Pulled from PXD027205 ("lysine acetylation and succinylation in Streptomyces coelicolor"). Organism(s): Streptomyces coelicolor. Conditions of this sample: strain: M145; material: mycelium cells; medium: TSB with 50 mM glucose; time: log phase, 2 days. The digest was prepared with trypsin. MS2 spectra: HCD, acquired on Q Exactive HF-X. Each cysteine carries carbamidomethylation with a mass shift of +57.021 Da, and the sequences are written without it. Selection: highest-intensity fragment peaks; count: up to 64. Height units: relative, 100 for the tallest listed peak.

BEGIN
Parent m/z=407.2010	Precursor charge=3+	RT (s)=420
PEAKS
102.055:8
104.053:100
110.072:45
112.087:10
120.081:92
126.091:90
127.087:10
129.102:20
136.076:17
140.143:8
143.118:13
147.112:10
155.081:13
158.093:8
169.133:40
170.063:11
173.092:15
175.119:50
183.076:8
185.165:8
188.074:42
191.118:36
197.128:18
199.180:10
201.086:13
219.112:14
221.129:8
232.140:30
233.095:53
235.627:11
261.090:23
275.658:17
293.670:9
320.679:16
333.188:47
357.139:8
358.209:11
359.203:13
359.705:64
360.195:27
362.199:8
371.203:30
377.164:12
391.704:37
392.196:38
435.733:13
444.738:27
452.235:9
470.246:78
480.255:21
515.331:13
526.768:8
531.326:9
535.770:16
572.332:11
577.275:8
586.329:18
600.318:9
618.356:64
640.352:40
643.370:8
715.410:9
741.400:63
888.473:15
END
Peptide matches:
1) MEAFTK[+42.0106]HTGR, 99%
Theoretical neutral mass: 1218.5815 Da; Backbone bonds with an ion: 8 of 9
Peak assignments:
m/z 104.05: imm M
m/z 120.08: imm F
m/z 126.09: imm K(ac)-NH3
m/z 470.25: y4
m/z 741.40: y6
m/z 233.10: a2
m/z 175.12: y1
m/z 333.19: y3
m/z 110.07: imm H
m/z 640.35: y5
m/z 191.12: internal AF-CO
m/z 371.20: y6++
m/z 232.14: y2
m/z 444.74: y7++
m/z 261.09: b2
m/z 480.26: y8++
m/z 535.77: y9-H2O++
m/z 320.68: y5++
m/z 173.09: internal EA-CO
m/z 888.47: y7
m/z 219.11: internal AF
m/z 143.12: imm K(ac)
m/z 435.73: y7-H2O++
m/z 201.09: internal EA
m/z 235.63: y4++
m/z 112.09: imm R-NH3
m/z 452.24: y4-H2O
m/z 158.09: y1-NH3
m/z 102.06: imm E
m/z 183.08: internal EA-H2O
m/z 362.20: y6-H2O++